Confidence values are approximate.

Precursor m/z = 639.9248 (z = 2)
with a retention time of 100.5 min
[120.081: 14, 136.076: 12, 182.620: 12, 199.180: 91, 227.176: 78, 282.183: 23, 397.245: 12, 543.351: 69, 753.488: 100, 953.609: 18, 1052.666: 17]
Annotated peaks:
* 543.351 = y5
* 753.488 = y7 +PL
* 953.609 = y9 +SL
* 1052.666 = y10 +V
* 227.176 = b2 +LI
* 199.180 = a2
* 397.245 = int. VSLP
Rank 1: LIVSLPLPSVLK, 0.90
Modified residues: none | Calculated monoisotopic mass: 1277.8323 Da | Precursor error: +2.2 ppm | Bond coverage: 4 of 11 | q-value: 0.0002 | Source protein: Pyrophosphate--fructose 6-phosphate 1-phosphotransferase subunit beta (PFP-BETA, A0A3Q7I7K7) | Location: 23-34 | Order not fixed by the main ion series: S4-L5, P6-L7, P8-K12

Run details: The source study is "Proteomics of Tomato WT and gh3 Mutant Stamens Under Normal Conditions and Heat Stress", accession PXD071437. organism=Solanum lycopersicum. Experimental condition: strain: Micro-Tom; material: stamens from 10 mm floral buds. Digestion: trypsin. Acquisition was done on Q Exactive.